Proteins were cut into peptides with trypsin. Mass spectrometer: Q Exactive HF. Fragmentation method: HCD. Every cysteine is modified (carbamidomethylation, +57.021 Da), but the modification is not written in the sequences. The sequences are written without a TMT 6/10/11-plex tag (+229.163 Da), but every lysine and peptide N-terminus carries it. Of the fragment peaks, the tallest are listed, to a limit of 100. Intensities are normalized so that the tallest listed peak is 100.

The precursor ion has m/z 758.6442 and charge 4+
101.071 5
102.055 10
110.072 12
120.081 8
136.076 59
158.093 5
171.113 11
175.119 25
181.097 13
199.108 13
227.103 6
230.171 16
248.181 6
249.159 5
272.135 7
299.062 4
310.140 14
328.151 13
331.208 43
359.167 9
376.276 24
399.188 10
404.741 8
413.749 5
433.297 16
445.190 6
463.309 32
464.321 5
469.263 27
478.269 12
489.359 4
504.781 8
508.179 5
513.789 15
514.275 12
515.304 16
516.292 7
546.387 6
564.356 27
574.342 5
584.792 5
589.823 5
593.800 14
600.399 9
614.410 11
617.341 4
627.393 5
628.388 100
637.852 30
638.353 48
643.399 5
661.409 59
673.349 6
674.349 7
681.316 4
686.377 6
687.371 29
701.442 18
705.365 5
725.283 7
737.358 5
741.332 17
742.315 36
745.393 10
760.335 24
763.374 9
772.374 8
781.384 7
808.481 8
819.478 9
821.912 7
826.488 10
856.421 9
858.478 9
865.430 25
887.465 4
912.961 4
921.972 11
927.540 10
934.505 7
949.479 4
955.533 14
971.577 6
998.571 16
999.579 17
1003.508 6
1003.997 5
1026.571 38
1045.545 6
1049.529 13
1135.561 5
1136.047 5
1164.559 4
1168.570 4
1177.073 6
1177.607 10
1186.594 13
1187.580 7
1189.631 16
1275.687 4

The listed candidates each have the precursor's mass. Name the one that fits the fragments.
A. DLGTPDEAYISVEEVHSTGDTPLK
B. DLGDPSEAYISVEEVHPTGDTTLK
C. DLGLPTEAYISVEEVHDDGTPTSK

Result: C, DLGLPTEAYISVEEVHDDGTPTSK.

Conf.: almost certain
Interpreted peaks: imm(E) = 102.055; imm(H) = 110.072; imm(Y) = 136.076; internal-LG = 171.113; internal-PT-H2O = 181.097; internal-PT = 199.108; tag ion = 230.171; internal-PTE-H2O = 310.140; internal-PTE = 328.151; y4(2+) = 331.208; y1 = 376.276; internal-PTEA = 399.188; internal-SVEE = 445.190; y2 = 463.309; b3 = 515.304; y3 = 564.356; y9-H2O(2+) = 584.792; y9(2+) = 593.800; b4 = 628.388; y4-H2O = 643.399; y4 = 661.409; y12-H2O(2+) = 763.374; y12(2+) = 772.374; b6-H2O = 808.481; y6 = 819.478; y13(2+) = 821.912; b6 = 826.488; y14-H2O(2+) = 856.421; y14(2+) = 865.430; y15-H2O(2+) = 912.961; y15(2+) = 921.972; y7 = 934.505; b7 = 955.533; y16(2+) = 1003.508; b8 = 1026.571; y8 = 1049.529; b19(2+) = 1135.561; b20-H2O(2+) = 1177.073; y9 = 1186.594; b9 = 1189.631
Probable second peptide in the scan: SALLSPEAPPEGGGSFLGK, charge 3, m/z 758.09; its peaks: y2 = 433.297; b4 = 614.410; b5 = 701.442; b7 = 927.540; b8 = 998.571